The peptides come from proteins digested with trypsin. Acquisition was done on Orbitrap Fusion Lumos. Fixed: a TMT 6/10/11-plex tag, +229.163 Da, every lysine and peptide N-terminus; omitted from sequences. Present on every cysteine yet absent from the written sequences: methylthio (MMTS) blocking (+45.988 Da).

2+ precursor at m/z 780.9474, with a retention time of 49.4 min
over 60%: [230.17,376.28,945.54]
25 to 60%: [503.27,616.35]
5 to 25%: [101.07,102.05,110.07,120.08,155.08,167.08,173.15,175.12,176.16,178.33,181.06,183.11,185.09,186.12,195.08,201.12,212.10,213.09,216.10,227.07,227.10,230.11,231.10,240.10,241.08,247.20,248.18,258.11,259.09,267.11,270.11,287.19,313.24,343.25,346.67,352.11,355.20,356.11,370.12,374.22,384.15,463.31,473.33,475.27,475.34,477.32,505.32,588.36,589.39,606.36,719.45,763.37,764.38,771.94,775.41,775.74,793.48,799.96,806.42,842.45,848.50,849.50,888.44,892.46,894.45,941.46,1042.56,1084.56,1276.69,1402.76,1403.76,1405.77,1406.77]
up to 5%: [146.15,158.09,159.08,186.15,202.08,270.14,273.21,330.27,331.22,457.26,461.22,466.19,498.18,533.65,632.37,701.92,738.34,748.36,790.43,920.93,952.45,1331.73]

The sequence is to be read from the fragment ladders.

Neutral mass 1559.880 Da (precursor m/z 780.9474, 2+).

y ions in order from the C-terminus, measured from water plus a proton (19.018):
y1 376.28: +357.26 = K(+229.16)
y2 477.32: +101.04 = T
y3 606.36: +129.04 = E
y4 719.45: +113.09 = L/I
y5 848.50: +129.05 = E
y6 945.54: +97.04 = P
Beyond the last y ion, up to the whole peptide (MH+): 615.35 = residues not identified by this step

The b ions, taken from the N-terminus, build up from a proton (1.007):
b1 287.19: +286.18 = G with the terminal +229.16
b2 374.22: +87.03 = S
b3 503.27: +129.05 = E
b4 616.35: +113.08 = L/I
b6 842.45: +226.10 = perhaps E + P (order unknown)
b8 1084.56: +242.11 = perhaps E + L/I, or N + Q (order unknown)
MH+ - H2O - last b ion: 458.32 = perhaps K(+229.16) + T (order unknown)

With a calculated mass of 1559.881 Da, GSEIPELETK is the matched peptide. The steps do not tell L from I, so the letters chosen there are not shown by the ladders.

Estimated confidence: very strong, 99%
Ion assignments: 230.17 -> whole tag, 376.28 -> y1, 945.54 -> y6, 503.27 -> b3, 616.35 -> b4, 588.36 -> y3-H2O, 102.05 -> immonium E, 477.32 -> y2, 719.45 -> y4, 842.45 -> b6, 475.27 -> a3, 771.94 -> p-H2O++, 848.50 -> y5, 374.22 -> b2, 1084.56 -> b8, 606.36 -> y3, 287.19 -> b1